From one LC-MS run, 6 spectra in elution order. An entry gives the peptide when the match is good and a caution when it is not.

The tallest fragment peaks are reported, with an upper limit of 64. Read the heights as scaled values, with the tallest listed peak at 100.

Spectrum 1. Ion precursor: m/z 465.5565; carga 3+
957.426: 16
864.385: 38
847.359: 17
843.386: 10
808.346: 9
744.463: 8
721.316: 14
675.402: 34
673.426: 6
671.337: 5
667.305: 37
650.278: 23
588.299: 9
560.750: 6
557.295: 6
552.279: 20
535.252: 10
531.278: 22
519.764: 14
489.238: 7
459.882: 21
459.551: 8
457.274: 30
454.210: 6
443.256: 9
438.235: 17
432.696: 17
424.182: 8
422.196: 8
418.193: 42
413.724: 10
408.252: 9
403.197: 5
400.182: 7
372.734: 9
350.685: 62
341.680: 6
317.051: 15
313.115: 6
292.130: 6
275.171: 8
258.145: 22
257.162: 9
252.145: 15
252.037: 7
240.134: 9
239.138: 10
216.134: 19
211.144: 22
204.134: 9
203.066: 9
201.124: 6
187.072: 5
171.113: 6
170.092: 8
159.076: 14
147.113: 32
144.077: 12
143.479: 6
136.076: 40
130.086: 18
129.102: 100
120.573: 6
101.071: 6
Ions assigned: y1 = 147.113; y2 = 275.171; y3 = 438.235; y4 = 552.279; y5 = 667.305; y8 = 864.385; y8(2+) = 432.696; y9(2+) = 489.238; b2 = 216.134; b4 = 418.193; b5 = 531.278; b6 = 588.299; b9 = 843.386; b9(2+) = 422.196; b10 = 957.426; b11(2+) = 560.750; y1-H2O = 129.102; y1-NH3 = 130.086; y2-H2O = 257.162; y2-NH3 = 258.145; y4-NH3 = 535.252; y5-NH3 = 650.278; y6-NH3 = 721.316; y8-NH3 = 847.359; y8-NH3(2+) = 424.182; b4-H2O = 400.182; p-H2O(3+) = 459.551; p-NH3(3+) = 459.882; int(AD-CO) = 159.076; int(IG) = 171.113; int(AD) = 187.072; int(SD) = 203.066; int(IGS(-h2o)) = 240.134; int(YQ) = 292.130; int(GS(-h2o)AD) = 313.115; imm(Q) = 101.071; imm(Y) = 136.076
ID: SKSDIGS(-h2o)ADNYQK, strong
Calculated mass: 1393.6474 Da
Explained intensity: 66%
Protein's organism: Caenorhabditis elegans
Measured neutral mass: 1393.648 Da

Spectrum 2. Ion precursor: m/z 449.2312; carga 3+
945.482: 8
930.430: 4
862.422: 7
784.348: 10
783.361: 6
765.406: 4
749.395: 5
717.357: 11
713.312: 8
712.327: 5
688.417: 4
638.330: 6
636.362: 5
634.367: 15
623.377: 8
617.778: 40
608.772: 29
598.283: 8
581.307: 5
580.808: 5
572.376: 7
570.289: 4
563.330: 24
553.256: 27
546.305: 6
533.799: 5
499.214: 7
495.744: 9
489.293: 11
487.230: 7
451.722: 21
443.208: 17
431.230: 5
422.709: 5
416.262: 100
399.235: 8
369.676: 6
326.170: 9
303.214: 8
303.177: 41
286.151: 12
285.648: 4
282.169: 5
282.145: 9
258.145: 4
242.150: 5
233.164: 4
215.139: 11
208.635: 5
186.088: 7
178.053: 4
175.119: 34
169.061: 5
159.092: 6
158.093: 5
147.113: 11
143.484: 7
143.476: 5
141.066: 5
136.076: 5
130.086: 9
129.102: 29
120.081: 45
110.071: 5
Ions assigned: y1 = 175.119; y2 = 303.177; y3 = 416.262; y3(2+) = 208.635; y4 = 563.330; y4(2+) = 282.169; y5 = 634.367; y6 = 749.395; y8 = 945.482; y10(2+) = 580.808; b2 = 186.088; b7 = 712.327; b8 = 783.361; b9 = 930.430; y2-NH3 = 286.151; y3-NH3 = 399.235; y4-NH3 = 546.305; b2-NH3 = 169.061; a2 = 158.093; int(LQ) = 242.150; imm(F) = 120.081; y10(2+) isotope = 581.307
ID: ANSKD(-h2o)VDAFLQR, moderate; ANSKDVD(-h2o)AFLQR, very weak; ANS(-h2o)KDVDAFLQR, very weak
Localization is not certain.
Protein's organism: Caenorhabditis elegans
Measured neutral mass: 1344.672 Da

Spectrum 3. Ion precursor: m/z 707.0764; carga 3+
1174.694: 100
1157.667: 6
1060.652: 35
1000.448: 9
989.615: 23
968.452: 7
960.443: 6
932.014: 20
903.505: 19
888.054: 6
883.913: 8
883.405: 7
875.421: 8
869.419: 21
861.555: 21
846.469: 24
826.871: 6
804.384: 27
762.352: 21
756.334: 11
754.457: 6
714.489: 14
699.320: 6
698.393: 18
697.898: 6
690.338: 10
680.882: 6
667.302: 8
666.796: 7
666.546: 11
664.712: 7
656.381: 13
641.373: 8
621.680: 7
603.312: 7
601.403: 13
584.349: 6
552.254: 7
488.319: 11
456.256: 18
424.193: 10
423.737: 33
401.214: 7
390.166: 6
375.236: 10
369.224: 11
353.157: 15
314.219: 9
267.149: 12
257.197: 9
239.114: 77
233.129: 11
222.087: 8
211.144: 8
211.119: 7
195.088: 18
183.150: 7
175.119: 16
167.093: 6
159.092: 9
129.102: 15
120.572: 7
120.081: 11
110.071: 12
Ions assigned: y1 = 175.119; y3 = 369.224; y4 = 456.256; y5 = 641.373; y6 = 754.457; y16(2+) = 932.014; y16(3+) = 621.680; b2 = 257.197; b2(2+) = 129.102
ID: KKPLVEEDALEILK(cam)SPPR, very weak
Measured neutral mass: 2118.207 Da

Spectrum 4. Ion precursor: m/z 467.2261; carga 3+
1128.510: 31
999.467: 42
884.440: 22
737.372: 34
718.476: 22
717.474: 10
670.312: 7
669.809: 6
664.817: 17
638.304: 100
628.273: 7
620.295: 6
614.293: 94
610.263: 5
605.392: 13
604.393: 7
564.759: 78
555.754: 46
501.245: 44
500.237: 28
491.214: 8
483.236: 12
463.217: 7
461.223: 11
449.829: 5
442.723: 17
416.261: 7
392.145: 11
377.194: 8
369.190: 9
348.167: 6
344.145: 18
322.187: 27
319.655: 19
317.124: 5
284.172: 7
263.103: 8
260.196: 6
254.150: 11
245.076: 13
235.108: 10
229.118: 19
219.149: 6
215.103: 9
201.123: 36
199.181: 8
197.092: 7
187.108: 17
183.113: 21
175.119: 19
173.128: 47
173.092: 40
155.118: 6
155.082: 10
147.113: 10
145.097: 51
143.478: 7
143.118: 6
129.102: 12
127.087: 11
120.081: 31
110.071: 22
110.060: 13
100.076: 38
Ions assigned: none made
ID: no reliable match
Measured neutral mass: 1398.656 Da

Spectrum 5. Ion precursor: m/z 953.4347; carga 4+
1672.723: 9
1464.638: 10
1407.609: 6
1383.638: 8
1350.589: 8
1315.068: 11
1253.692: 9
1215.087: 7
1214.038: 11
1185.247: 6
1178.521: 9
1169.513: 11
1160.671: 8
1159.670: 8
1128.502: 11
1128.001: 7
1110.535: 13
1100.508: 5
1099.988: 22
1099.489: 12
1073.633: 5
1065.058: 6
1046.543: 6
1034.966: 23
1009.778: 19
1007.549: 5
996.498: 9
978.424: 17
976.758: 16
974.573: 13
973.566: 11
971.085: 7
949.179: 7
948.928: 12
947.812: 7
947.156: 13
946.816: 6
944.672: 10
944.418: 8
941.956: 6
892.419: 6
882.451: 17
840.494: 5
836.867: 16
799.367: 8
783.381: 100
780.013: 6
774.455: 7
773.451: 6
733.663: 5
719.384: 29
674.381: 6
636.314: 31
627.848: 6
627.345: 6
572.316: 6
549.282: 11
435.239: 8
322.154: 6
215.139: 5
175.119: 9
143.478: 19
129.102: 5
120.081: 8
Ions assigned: none made
ID: unassigned
Measured neutral mass: 3809.710 Da

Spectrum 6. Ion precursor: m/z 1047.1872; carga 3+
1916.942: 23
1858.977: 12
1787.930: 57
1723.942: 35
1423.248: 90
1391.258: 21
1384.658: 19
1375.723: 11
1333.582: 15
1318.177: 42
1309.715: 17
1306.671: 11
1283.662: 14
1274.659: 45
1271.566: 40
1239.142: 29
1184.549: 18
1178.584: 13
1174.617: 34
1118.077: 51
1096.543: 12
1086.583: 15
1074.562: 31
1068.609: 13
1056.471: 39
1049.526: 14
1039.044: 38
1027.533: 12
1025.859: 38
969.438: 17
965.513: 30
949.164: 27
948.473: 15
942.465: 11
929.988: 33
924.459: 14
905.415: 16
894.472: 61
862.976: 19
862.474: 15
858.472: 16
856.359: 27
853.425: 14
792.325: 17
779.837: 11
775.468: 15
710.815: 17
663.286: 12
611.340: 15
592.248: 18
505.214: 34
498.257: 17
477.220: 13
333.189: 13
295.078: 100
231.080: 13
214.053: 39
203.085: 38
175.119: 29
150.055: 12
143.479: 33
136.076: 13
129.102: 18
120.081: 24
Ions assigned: y1 = 175.119; y7 = 775.468; y12 = 1309.715; y16 = 1787.930; y16(2+) = 894.472; y17 = 1858.977; y17(2+) = 929.988; y18(2+) = 965.513; y19(2+) = 1039.044; y20(2+) = 1074.562; y21(2+) = 1118.077; y22(2+) = 1174.617; y23(2+) = 1239.142; y24(2+) = 1274.659; y25(2+) = 1318.177; y27(2+) = 1423.248; y27(3+) = 949.164; b2 = 295.078; b4 = 505.214; b5 = 592.248; b6 = 663.286; b7 = 792.325; b8 = 905.415; y16-CH4SO = 1723.942; y16-CH4SO(2+) = 862.474; a4 = 477.220; p-CH4SO(3+) = 1025.859; int(PLSAE) = 498.257; int(PLSAEI) = 611.340; imm(F) = 120.081; y16-CH4SO(2+) isotope = 862.976
ID: MM(diox)PLSAEISAFAAPSFFSAM(ox)TKSSSILLR, weak; M(diox)MPLSAEISAFAAPSFFSAM(ox)TKSSSILLR, weak
Localization is not certain.
Protein's organism: Caenorhabditis elegans
Measured neutral mass: 3138.540 Da

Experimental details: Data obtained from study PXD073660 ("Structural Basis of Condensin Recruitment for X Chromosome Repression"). Sample: Caenorhabditis elegans. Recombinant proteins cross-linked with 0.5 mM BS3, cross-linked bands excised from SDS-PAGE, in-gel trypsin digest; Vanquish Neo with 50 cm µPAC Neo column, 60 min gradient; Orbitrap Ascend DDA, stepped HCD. Sample details: treatment: BS3 cross-linking; dose: 0.5 mM BS3; extract: in-gel trypsin digest of cross-linked bands. Digestion: trypsin. Instrument: Orbitrap Ascend.